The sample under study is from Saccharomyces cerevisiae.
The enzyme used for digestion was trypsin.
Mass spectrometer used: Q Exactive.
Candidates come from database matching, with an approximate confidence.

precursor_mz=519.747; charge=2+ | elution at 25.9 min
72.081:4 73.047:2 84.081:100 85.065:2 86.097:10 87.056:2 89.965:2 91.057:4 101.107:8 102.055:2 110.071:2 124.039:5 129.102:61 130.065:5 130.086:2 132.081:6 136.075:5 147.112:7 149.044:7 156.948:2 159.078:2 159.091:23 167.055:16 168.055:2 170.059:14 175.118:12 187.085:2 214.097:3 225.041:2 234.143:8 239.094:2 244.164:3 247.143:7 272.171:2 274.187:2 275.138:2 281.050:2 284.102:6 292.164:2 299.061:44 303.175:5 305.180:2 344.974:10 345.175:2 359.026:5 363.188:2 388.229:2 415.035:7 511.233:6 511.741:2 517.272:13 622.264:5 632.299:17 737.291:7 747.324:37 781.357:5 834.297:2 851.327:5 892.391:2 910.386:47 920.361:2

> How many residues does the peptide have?
8 residues in total.

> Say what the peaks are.
imm V 72.081 | imm K-NH3 84.081 | imm N 87.056 | a1 101.107 | imm E 102.055 | imm Y 136.075 | y1 175.118 | y2 274.187 | b2-NH3 275.138 | b2 292.164 | y3 388.229 | precursor-NH3²⁺ 511.233 | y4 517.272 | y5 632.299 | y6 747.324 | y7 910.386

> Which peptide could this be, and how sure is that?
KYDDENVR (confidence 0.99)

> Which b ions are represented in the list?
b2.

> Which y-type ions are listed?
y1, y2, y3, y4, y5, y6 and y7.

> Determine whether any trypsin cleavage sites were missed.
Missed sites: 1, after K1.

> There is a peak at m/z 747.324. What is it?
The identity of the m/z 747.324 peak is y6: the last 6 residues (DDENVR), charge 1+.